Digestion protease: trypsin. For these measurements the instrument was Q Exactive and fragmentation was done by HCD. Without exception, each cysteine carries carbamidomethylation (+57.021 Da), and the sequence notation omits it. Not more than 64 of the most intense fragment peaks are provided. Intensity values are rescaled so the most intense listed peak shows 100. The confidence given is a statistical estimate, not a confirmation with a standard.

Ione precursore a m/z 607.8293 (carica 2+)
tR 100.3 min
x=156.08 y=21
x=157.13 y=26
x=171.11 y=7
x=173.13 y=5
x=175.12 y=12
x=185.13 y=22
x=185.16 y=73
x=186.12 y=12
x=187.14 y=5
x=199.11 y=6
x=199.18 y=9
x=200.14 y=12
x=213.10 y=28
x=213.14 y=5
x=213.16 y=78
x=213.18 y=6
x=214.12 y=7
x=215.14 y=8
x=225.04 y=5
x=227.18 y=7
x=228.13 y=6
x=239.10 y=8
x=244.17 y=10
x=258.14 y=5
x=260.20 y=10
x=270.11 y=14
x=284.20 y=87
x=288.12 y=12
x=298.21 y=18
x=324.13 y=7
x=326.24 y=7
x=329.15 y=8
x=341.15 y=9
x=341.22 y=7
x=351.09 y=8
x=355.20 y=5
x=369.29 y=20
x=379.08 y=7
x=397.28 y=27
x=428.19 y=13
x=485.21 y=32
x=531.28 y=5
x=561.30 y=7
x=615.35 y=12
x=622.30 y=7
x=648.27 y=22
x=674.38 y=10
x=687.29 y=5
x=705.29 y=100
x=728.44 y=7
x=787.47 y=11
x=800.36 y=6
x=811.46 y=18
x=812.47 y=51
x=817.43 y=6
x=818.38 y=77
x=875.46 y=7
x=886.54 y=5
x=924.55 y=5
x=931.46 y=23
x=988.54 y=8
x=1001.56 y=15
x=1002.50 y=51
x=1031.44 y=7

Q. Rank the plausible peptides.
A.
1. VIAILGYGSQGH (almost certain)

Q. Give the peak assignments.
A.
m/z 156.08: y1
m/z 157.13: internal-IA-CO
m/z 171.11: internal-LG
m/z 185.13: internal-IA
m/z 185.16: a2
m/z 199.18: internal-IL-CO
m/z 213.10: y2
m/z 213.16: b2
m/z 227.18: internal-IL
m/z 284.20: b3
m/z 298.21: internal-IAI
m/z 324.13: y3-NH3
m/z 341.15: y3
m/z 369.29: a4
m/z 397.28: b4
m/z 428.19: y4
m/z 485.21: y5
m/z 648.27: y6
m/z 687.29: y7-H2O
m/z 705.29: y7
m/z 787.47: b8
m/z 818.38: y8
m/z 931.46: y9
m/z 1002.50: y10

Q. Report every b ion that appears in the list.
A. b2, b3, b4 and b8.

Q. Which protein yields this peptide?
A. Ketol-acid reductoisomerase (NADP(+)) (ilvC, O67289), residues 19 to 30.

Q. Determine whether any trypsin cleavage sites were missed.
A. Zero.